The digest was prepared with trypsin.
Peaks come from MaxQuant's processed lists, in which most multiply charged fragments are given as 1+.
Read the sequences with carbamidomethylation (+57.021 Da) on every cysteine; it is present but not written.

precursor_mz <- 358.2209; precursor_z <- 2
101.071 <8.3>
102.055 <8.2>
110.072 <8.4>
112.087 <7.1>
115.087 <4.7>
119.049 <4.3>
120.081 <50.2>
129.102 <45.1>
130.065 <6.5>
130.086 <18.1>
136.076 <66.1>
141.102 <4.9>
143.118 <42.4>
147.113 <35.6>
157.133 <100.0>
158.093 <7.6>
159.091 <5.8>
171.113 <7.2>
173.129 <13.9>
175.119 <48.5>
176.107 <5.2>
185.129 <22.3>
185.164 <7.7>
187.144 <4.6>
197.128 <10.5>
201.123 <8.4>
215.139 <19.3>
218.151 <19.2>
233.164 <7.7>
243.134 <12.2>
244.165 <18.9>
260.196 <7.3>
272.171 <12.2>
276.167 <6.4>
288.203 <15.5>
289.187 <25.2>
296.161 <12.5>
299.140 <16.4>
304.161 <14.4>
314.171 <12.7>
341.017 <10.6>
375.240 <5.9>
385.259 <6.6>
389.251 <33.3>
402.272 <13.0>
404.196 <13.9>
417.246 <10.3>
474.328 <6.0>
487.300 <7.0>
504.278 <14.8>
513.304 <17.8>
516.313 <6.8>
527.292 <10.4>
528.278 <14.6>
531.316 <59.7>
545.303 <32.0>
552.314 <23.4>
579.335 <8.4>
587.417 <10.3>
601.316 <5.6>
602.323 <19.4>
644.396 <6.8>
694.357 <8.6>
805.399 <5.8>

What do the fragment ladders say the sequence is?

Precursor m/z 358.2209 at 2+ works out to 714.427 Da neutral mass.

The y ladder begins at 19.018 (water plus a proton) and is read from the C-terminus:
y1 147.113: +128.095 = K
y2 218.151: +71.038 = A
y3 289.187: +71.036 = A
y4 402.272: +113.085 = L/I
y5 531.316: +129.044 = E
y6 644.396: +113.080 = L/I
From the last y ion to the intact peptide (MH+): 71.04 = A

Stepping through the b ions from the N-terminus, beginning from a proton (1.007):
b2 185.129: +184.122 = a gap that may be A + L/I (this step gives no order)
b3 314.171: +129.042 = E

The peptide in the match is AIEIAAK, at 714.428 Da by calculation. The ladders do not distinguish L from I.

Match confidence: 99%
Annotated peaks: 147.113 -> y1 +K; 218.151 -> y2 +A; 289.187 -> y3 +A; 402.272 -> y4 +I; 531.316 -> y5 +E; 644.396 -> y6 +I; 185.129 -> b2 +AI; 314.171 -> b3 +E; 129.102 -> y1-18; 130.086 -> y1-17; 201.123 -> y2-17; 513.304 -> y5-18; 296.161 -> b3-18; 157.133 -> a2; 102.055 -> imm E